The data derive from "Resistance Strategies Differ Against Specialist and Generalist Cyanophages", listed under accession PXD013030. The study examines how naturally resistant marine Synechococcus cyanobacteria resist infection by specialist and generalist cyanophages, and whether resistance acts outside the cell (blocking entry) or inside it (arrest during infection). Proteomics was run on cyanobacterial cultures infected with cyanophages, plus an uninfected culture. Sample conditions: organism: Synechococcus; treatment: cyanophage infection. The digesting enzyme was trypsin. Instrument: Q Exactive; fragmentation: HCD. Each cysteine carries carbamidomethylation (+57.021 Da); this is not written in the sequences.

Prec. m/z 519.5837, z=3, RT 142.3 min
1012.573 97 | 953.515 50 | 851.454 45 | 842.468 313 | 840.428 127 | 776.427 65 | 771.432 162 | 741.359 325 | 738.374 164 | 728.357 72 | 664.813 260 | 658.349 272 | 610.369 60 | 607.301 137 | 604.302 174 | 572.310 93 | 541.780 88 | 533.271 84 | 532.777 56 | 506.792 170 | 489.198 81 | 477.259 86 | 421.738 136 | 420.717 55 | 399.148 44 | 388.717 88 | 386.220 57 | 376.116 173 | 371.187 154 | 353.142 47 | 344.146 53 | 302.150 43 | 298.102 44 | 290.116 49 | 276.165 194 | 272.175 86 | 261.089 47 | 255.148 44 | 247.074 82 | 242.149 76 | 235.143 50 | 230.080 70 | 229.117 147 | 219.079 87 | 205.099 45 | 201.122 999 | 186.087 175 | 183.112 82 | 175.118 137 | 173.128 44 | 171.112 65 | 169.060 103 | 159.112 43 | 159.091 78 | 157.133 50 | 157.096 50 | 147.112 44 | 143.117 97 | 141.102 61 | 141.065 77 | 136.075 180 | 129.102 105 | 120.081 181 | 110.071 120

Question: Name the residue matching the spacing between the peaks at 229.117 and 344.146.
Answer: A gap of 115.029 fits aspartate (D), residue mass 115.027.

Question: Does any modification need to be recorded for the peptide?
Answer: None to report.

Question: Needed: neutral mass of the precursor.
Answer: Neutral mass: 1555.729 Da; formula: (m/z − 1.00728) × 3.

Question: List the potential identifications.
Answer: DLDMELVHAQETR
Posterior probability: 99%
Alternatives: none close

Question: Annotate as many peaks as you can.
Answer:
mz,ion
201.122,a2
741.359,y6
664.813,y11++
276.165,y2
604.302,y5
376.116,int DME
371.187,y6++
229.117,b2
607.301,y10++
175.118,y1
840.428,y7
110.071,imm(H)
541.780,y9++
219.079,int DM-CO
477.259,y8++
533.271,y4
247.074,int DM
489.198,int LDME
532.777,y9-H2O++
420.717,y7++
344.146,b3
953.515,y8
261.089,int ME

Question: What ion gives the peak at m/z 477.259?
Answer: At m/z 477.259: y8++, corresponding to the last 8 residues (LVHAQETR), charge 2+.

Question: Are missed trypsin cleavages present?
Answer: No missed cleavages.

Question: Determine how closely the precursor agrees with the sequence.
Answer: A theoretical m/z of 519.5840 puts the error at -0.5 ppm.